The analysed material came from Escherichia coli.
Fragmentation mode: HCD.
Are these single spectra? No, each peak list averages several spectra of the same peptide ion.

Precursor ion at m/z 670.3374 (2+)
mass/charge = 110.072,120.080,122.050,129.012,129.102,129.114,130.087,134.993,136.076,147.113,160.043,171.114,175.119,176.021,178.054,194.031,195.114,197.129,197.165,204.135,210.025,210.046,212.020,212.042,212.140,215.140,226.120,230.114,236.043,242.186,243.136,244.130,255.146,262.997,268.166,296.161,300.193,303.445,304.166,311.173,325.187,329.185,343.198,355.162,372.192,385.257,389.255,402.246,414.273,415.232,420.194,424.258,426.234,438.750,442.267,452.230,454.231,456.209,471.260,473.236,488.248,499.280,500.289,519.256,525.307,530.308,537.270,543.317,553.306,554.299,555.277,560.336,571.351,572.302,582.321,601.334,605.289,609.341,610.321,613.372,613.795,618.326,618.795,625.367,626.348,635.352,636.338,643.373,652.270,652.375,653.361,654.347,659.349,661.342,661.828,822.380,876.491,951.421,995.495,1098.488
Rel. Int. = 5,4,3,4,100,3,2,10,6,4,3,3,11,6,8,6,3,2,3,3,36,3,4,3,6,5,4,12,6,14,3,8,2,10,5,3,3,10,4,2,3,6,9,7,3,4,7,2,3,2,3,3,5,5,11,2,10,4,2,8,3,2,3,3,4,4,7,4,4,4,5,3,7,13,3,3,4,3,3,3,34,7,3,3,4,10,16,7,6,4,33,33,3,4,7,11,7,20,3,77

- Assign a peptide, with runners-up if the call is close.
  IKFEME(diox)QNLR
ID confidence: 99%

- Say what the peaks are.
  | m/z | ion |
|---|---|
| 175.119 | y1 |
| 402.246 | y3 |
| 530.308 | y4 |
| 822.380 | y6 |
| 951.421 | y7 |
| 1098.488 | y8 |
| 613.795 | y9^2 |
| 242.186 | b2 |
| 389.255 | b3 |
| 500.289 | b4-18 |
| 661.828 | p-17^2 |
| 120.080 | imm F |
| 129.114 | imm R |

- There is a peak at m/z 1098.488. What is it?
  m/z 1098.488 corresponds to y8, i.e. the last 8 residues (FEMEQNLR), charge 1+.

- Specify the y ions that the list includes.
  y1, y3, y4, y6, y7, y8 and y9.

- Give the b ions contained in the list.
  b2 and b3.